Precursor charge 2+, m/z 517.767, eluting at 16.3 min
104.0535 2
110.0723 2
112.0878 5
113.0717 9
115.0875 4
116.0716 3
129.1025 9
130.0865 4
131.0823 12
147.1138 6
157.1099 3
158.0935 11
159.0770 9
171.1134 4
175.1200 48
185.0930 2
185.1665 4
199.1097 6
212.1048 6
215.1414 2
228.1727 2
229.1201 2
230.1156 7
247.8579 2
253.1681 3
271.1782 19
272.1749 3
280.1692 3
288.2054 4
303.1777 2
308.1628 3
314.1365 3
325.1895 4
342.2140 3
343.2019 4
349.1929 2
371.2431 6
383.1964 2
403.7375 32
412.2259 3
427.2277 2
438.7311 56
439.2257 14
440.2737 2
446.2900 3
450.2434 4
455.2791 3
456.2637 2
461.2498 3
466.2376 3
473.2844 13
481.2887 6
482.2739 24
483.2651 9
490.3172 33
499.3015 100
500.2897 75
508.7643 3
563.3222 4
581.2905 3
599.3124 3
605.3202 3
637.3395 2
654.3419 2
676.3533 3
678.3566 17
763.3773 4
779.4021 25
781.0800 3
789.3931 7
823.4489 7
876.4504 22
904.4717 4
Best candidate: GTPTDLTAMK [near certain]
Modifications: none
From protein: Phosphoserine phosphatase (serB, A0A4P6HI37)
Residues: 157-166
Marked peaks:
* 104.0535 = imm(M)
* 129.1025 = y1-H2O
* 130.0865 = y1-NH3
* 131.0823 = a2
* 147.1138 = y1
* 159.0770 = b2
* 314.1365 = PTD internal
* 349.1929 = y3
* 438.7311 = y8++
* 450.2434 = y4
* 508.7643 = precursor-H2O++
* 563.3222 = y5
* 678.3566 = y6
* 779.4021 = y7
* 876.4504 = y8

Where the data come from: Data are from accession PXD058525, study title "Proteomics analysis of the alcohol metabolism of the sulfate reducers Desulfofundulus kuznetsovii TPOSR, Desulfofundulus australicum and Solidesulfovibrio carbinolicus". The sample: material: cells; genotype: wild type; treatment: electron donor: ethanol; dose: 20 mM; medium: sulfate basal medium with cobalt and vitamin B12; time: mid-exponential phase. The protease here was trypsin. The fragmentation method was HCD, and the measurements were made on Orbitrap Exploris 480.